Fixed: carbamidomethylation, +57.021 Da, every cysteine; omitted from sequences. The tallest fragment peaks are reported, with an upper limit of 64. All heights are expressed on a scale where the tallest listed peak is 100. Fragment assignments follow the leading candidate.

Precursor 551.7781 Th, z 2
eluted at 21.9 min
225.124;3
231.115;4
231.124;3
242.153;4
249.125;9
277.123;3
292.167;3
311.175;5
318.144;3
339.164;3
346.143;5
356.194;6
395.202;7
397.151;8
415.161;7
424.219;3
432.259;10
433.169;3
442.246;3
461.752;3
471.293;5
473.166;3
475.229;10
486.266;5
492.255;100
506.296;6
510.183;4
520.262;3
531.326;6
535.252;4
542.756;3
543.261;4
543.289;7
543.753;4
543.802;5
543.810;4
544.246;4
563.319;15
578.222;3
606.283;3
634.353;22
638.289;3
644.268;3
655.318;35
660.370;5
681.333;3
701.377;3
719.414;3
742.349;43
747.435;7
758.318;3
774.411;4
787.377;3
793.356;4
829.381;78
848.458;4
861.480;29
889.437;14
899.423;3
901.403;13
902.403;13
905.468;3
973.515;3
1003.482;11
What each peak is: 432.259 y3 +WVK; 531.326 y4 +V; 660.370 y5 +E; 774.411 y6 +N; 889.437 y7 +D; 1003.482 y8 +N; 543.261 precursor-NH3^2+
Sequences that fit:
1. VNDNEVWVK (high)
Modifications: none
Precursor error: -3.5 ppm
Bonds covered: 6 of 8
Order not shown by the fragments: W7-K9

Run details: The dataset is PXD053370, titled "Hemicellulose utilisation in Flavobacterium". Material from Flavobacterium sp. F52 was analysed. Cultures harvested at mid-late growth, lysed by boiling in LDS buffer, single SDS-PAGE gel band excised, reduced/alkylated, trypsin digested; nanoLC-ESI-MS/MS on Orbitrap Fusion, 60 min gradient, 25 cm column; MaxQuant LFQ. Conditions of this sample: strain: DSM2064 (UW101); material: whole cells; medium: minimal A medium with xyloglucan. Protease used: trypsin. Measurements were performed with Orbitrap Fusion as the instrument.